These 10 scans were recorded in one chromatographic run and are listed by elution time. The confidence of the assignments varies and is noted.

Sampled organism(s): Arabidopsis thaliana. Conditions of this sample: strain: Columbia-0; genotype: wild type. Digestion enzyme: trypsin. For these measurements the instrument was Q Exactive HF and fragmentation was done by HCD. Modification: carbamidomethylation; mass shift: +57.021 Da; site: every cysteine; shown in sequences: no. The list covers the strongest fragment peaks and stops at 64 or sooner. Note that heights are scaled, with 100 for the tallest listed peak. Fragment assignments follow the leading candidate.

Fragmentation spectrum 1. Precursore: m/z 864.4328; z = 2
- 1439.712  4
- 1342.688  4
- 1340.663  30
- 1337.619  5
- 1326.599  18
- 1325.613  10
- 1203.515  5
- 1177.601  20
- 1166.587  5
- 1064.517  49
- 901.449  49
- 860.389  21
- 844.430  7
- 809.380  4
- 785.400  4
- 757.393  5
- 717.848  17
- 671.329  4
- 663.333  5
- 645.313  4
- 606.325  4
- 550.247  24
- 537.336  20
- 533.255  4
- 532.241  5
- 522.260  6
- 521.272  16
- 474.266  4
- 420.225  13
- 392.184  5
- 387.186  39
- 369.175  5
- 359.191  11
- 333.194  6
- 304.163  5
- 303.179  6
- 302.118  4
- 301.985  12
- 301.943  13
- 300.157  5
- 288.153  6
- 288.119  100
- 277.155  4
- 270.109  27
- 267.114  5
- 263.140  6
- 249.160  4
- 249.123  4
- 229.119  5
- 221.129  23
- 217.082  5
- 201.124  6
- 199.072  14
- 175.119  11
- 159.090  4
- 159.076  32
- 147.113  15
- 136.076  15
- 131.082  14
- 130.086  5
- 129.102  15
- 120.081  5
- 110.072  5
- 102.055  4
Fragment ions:
102.055 imm E
110.072 imm H
129.102 y(1)-H2O
130.086 y(1)-NH3
131.082 a(2)
136.076 imm Y
147.113 y(1)
159.076 b(2)
159.090 imm W
201.124 internal-VT
229.119 internal-EV
249.160 internal-YL-CO
263.140 internal-VY
270.109 b(3)-H2O
277.155 internal-YL
288.119 b(3)
288.153 internal-VTS
300.157 internal-AEV
333.194 y(2)
359.191 a(4)
369.175 b(4)-H2O
387.186 b(4)
392.184 internal-EVY
420.225 y(3)
521.272 y(4)
532.241 b(5)-H2O
550.247 b(5)
663.333 b(6)
757.393 y(6)
844.430 y(7)
901.449 y(8)
1064.517 y(9)
1177.601 y(10)
1340.663 y(11)
Likeliest peptide: SAEVYLYGSHVTSWK isolated at M+1 (firm)
Organism: Arabidopsis thaliana

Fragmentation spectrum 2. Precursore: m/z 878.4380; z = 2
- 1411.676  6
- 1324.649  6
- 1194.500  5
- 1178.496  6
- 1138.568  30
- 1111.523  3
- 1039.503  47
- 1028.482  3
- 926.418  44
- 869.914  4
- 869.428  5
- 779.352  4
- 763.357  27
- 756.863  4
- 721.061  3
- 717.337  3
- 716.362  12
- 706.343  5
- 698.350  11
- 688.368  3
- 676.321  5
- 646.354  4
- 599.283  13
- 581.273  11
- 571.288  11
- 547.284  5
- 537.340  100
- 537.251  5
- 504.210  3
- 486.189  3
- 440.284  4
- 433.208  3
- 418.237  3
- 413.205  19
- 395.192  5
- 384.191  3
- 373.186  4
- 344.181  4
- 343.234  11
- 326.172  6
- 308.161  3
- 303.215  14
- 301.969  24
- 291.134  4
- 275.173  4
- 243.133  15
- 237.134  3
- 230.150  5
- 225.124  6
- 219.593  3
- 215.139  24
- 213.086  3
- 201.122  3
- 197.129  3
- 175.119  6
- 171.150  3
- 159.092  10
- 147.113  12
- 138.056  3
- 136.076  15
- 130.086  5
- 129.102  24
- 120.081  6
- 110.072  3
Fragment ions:
129.102 y(1)-H2O
130.086 y(1)-NH3
136.076 imm Y
147.113 y(1)
159.092 imm W
215.139 a(2)
225.124 b(2)-H2O
243.133 b(2)
303.215 y(2)
326.172 b(3)-H2O
344.181 b(3)
373.186 internal-SWV
413.205 b(4)-H2O
418.237 y(3)
547.284 y(4)
599.283 b(5)-H2O
676.321 y(5)
688.368 a(6)
698.350 b(6)-H2O
706.343 y(11)^2
716.362 b(6)
756.863 y(12)^2
763.357 y(6)
869.428 precursor-NH3^2
926.418 y(7)
1039.503 y(8)
1138.568 y(9)
1324.649 y(10)
1411.676 y(11)
Likeliest peptide: ELTSWVIYSEEDRK isolated at M+1 (firm)

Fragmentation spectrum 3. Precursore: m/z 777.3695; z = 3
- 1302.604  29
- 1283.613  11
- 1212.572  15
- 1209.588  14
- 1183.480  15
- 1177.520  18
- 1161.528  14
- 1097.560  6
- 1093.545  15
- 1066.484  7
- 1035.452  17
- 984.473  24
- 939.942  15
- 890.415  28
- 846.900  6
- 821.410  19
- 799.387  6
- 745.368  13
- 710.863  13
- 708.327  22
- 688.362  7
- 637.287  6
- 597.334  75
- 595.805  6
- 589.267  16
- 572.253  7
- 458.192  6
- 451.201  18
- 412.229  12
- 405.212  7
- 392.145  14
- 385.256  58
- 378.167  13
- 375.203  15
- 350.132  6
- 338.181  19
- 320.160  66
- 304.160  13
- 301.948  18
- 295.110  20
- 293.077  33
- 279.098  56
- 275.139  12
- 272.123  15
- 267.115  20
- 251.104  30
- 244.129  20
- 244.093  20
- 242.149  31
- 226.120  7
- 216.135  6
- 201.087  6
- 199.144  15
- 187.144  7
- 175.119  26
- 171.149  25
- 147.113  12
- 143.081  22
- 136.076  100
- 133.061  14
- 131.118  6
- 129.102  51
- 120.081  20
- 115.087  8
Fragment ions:
120.081 imm F
129.102 a(2)
136.076 imm Y
175.119 y(1)
320.160 b(3)
350.132 internal-SFD
385.256 y(3)
451.201 b(4)
597.334 y(5)
799.387 y(7)
846.900 y(15)^2
890.415 y(16)^2
939.942 y(17)^2
1302.604 y(12)
Likeliest peptide: GVYMVSFDKPGYGESDPDPIR isolated at M+1 (good)

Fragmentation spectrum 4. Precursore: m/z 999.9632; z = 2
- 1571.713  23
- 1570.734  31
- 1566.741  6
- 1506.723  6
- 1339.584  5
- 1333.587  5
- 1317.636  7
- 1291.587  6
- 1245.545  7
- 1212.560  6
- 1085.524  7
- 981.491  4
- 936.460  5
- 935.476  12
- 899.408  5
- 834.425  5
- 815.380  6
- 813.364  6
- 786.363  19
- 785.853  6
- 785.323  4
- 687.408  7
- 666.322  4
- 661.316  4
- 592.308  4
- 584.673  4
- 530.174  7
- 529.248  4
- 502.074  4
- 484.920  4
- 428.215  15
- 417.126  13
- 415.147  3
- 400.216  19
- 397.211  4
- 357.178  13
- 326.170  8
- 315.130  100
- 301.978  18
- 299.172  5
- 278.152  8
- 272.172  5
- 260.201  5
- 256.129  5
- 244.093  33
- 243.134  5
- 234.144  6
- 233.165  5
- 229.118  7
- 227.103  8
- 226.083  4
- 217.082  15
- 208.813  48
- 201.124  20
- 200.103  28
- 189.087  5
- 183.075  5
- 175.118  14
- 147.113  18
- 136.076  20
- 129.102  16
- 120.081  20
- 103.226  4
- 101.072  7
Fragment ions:
101.072 imm Q
129.102 y(1)-H2O
136.076 imm Y
147.113 y(1)
183.075 b(2)-NH3
200.103 b(2)
234.144 y(2)
315.130 b(3)
326.170 internal-DLP
357.178 internal-QDL
397.211 y(3)
400.216 a(4)
428.215 b(4)
785.853 y(13)^2
786.363 y(6)
1085.524 y(9)
1212.560 b(11)
1245.545 y(10)
1506.723 y(13)-CH4SO
1570.734 y(13)
Likeliest peptide: AQDLPEVCGEIM(+15.99)LEYSK isolated at M+1 (firm)

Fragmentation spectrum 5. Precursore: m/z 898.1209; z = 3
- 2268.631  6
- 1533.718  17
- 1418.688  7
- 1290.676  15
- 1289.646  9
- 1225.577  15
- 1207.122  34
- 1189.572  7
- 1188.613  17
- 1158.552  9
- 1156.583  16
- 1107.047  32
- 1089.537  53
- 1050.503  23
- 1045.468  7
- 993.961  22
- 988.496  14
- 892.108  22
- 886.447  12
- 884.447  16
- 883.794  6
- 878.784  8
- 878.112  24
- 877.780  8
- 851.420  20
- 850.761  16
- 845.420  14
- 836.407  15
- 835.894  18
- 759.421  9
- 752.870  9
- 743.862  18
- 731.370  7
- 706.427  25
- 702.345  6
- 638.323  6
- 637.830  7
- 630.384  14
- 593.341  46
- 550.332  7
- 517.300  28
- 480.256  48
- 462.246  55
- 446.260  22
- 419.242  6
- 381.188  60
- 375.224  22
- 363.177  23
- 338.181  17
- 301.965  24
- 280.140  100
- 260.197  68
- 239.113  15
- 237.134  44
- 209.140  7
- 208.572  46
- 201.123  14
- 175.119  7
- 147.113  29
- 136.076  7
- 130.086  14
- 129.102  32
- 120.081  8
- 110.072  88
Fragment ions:
110.072 imm H
129.102 y(1)-H2O
130.086 y(1)-NH3
147.113 y(1)
201.123 internal-TV
239.113 internal-HT
260.197 y(2)
280.140 b(2)
338.181 internal-HTV
363.177 b(3)-H2O
375.224 y(3)
381.188 b(3)
446.260 y(4)
462.246 b(4)-H2O
480.256 b(4)
517.300 y(5)
593.341 b(5)
630.384 y(6)
637.830 b(11)^2
702.345 b(12)^2
706.427 b(6)
743.862 b(13)-H2O^2
752.870 b(13)^2
759.421 y(7)
835.894 y(15)^2
850.761 y(23)^3
892.108 precursor-H2O^3
988.496 y(9)
993.961 y(18)^2
1050.503 y(19)^2
1089.537 y(10)
1107.047 y(20)^2
1156.583 y(21)^2
1188.613 y(11)
1207.122 y(22)^2
1289.646 y(12)
1418.688 y(13)
1533.718 y(14)
Likeliest peptide: (+43.01)-VHTVLISTQHDETVTNDEIAADLK (good)

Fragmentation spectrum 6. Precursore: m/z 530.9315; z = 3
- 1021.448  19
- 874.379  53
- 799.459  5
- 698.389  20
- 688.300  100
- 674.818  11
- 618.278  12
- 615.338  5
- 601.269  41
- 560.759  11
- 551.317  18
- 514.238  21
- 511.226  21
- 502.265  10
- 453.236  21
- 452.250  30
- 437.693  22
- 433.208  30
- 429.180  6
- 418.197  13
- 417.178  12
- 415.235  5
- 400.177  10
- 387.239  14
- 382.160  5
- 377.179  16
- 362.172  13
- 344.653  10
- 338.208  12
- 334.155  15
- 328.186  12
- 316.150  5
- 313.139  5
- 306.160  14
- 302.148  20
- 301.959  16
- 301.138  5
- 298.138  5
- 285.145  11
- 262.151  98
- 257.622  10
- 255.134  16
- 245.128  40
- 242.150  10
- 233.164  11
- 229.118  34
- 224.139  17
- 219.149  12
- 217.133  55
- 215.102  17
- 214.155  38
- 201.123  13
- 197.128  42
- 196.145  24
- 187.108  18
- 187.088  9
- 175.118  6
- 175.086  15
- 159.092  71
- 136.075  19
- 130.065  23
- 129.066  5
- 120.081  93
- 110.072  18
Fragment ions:
110.072 imm H
120.081 imm F
159.092 imm W
175.118 y(1)
187.108 internal-DV-CO
201.123 internal-LD-CO
214.155 a(2)
215.102 internal-DV
224.139 b(2)-H2O
229.118 internal-LD
242.150 b(2)
245.128 y(2)-NH3
257.622 y(4)^2
262.151 y(2)
301.138 y(5)^2
306.160 internal-FW-CO
328.186 internal-LDV
334.155 internal-FW
338.208 b(3)-NH3
344.653 y(6)^2
362.172 internal-DVF
377.179 y(3)
429.180 y(7)-NH3^2
437.693 y(7)^2
452.250 b(4)-H2O
453.236 b(4)-NH3
511.226 y(8)^2
514.238 y(4)
551.317 b(5)-H2O
560.759 y(9)^2
601.269 y(5)
618.278 y(10)^2
674.818 y(11)^2
688.300 y(6)
698.389 b(6)-H2O
874.379 y(7)
1021.448 y(8)
Likeliest peptide: QLLDVFWSSHDSR isolated at M+1 (firm)

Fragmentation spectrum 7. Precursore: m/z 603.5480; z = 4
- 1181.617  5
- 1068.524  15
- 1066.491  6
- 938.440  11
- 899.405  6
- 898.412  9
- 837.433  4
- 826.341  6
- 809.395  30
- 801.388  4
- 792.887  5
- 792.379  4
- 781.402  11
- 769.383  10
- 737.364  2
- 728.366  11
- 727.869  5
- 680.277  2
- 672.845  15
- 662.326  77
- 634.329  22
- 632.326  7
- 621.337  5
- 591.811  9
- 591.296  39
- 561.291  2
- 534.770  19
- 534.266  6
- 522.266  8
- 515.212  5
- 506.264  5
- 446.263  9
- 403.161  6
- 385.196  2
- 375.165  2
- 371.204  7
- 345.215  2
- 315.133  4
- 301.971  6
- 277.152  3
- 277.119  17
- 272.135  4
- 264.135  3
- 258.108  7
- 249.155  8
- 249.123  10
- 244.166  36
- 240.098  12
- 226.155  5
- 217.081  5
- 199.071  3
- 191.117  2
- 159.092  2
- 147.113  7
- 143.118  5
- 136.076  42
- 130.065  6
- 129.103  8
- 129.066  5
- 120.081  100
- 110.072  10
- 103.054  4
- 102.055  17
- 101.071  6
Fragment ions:
101.071 imm Q
102.055 imm E
110.072 imm H
120.081 imm F
129.066 internal-GA
129.103 y(1)-H2O
136.076 imm Y
147.113 y(1)
199.071 internal-DT-H2O
217.081 internal-DT
226.155 y(2)-H2O
240.098 internal-EQ-H2O
244.166 y(2)
249.123 internal-FE-CO
258.108 internal-EQ
272.135 b(2)
277.119 internal-FE
277.152 internal-YL
345.215 y(3)
371.204 b(3)
385.196 y(7)^2
446.263 y(4)
506.264 y(9)^2
534.266 b(4)
534.770 y(10)^2
561.291 y(5)
591.296 b(5)
632.326 y(6)
634.329 a(6)
662.326 b(6)
672.845 y(12)^2
727.869 y(13)-H2O^2
728.366 y(13)-NH3^2
769.383 y(7)
781.402 a(7)
792.887 y(14)-NH3^2
801.388 y(14)^2
809.395 b(7)
938.440 b(8)
1066.491 b(9)
1068.524 y(10)
1181.617 y(11)
Likeliest peptide: RDVYGAFEQYLGLEHADTTPK isolated at M+1 (firm)

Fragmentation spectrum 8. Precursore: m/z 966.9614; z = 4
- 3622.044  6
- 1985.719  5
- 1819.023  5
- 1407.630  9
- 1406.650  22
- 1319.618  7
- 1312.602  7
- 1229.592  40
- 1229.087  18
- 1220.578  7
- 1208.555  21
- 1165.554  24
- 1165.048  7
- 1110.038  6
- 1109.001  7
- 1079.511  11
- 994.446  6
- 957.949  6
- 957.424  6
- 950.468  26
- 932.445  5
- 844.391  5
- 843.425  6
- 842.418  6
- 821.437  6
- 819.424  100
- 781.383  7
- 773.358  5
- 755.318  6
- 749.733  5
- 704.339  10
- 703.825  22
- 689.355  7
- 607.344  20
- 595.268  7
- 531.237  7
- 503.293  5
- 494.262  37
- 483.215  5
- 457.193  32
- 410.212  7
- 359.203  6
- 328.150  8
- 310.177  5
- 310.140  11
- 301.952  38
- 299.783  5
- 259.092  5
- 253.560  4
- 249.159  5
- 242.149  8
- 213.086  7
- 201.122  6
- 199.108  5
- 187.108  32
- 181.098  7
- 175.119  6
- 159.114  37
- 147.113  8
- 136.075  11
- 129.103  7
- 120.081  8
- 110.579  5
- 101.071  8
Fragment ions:
101.071 imm Q
120.081 imm F
129.103 y(1)-H2O
136.075 imm Y
147.113 y(1)
159.114 a(2)
187.108 b(2)
199.108 y(3)^2
213.086 internal-PD
242.149 internal-IQ
259.092 internal-EE
310.140 internal-PTE-H2O
310.177 y(2)
328.150 internal-PTE
410.212 y(7)^2
457.193 internal-PTEE
494.262 y(4)
607.344 y(5)
703.825 y(12)^2
781.383 b(15)^2
819.424 y(7)
932.445 y(8)-H2O
950.468 y(8)
1079.511 y(9)
1165.048 b(22)^2
1165.554 b(22)^2 iso1
1208.555 y(10)
1220.578 b(11)
1229.087 b(23)^2
1229.592 b(23)^2 iso1
1319.618 b(25)-NH3^2
1406.650 y(12)
Likeliest peptide: SVVGDLTHTYFVGNAPMAHM(+15.99)AIQPTEEMPDLPSYK isolated at M+2 (tentative) or SVVGDLTHTYFVGNAPM(+15.99)AHMAIQPTEEMPDLPSYK isolated at M+2 (tentative)

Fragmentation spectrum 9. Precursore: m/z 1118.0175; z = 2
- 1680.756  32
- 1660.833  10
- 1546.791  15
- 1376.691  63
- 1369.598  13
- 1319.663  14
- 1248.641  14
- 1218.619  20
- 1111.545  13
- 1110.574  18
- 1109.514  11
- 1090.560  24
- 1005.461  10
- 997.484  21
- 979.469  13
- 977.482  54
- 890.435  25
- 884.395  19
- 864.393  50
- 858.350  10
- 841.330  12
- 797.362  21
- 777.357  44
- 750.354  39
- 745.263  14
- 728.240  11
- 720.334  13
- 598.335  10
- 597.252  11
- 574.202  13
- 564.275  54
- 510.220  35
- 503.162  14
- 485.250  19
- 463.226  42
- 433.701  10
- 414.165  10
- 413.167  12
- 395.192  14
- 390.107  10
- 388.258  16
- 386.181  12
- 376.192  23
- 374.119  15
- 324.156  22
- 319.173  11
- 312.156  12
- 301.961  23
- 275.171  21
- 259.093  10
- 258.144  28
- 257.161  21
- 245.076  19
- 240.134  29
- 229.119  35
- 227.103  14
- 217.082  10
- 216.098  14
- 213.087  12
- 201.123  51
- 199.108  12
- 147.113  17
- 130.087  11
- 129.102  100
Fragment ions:
217.082 a(2)
245.076 b(2)
319.173 y(3)
374.119 b(3)
376.192 y(4)
463.226 y(5)
503.162 b(4)
564.275 y(6)
574.202 b(5)
728.240 b(7)-NH3
745.263 b(7)
750.354 y(7)
841.330 b(8)-NH3
858.350 b(8)
864.393 y(8)
977.482 y(9)
1090.560 y(10)
1218.619 y(11)
1319.663 y(12)
1376.691 y(13)
1546.791 y(15)
1660.833 y(16)
Likeliest peptide: DEEEANGLGTQILNWTSGGSR isolated at M+1 (firm)

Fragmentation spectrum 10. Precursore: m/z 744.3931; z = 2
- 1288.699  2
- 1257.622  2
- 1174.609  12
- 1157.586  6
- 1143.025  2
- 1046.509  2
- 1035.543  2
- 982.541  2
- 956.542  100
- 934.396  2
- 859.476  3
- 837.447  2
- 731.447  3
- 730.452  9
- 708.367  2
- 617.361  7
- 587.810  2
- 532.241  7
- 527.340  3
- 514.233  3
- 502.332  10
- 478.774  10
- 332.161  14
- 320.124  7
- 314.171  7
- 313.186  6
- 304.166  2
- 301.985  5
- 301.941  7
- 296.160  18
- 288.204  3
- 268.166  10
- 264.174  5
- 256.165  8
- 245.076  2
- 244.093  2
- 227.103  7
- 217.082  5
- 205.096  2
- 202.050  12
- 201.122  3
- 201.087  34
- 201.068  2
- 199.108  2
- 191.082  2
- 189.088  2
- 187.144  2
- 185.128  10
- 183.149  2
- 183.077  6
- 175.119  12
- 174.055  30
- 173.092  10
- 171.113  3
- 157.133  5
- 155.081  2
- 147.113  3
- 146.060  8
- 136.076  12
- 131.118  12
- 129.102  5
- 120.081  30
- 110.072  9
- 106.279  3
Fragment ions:
157.133 internal-AL-CO
173.092 a(2)
175.119 y(1)
183.077 b(2)-H2O
185.128 internal-AL
189.088 internal-DT-CO
199.108 internal-PE-CO
201.087 b(2)
217.082 internal-DT
227.103 internal-PE
288.204 y(2)
296.160 b(3)-H2O
304.166 internal-LW(+31.99)-CO
314.171 b(3)
332.161 internal-LW(+31.99)
478.774 y(8)^2
502.332 y(4)
514.233 b(4)-H2O
532.241 b(4)
587.810 y(9)^2
617.361 y(5)
730.452 y(6)
956.542 y(8)
1157.586 y(9)-NH3
1174.609 y(9)
Likeliest peptide: EALW(+31.99)PELDTILR (good)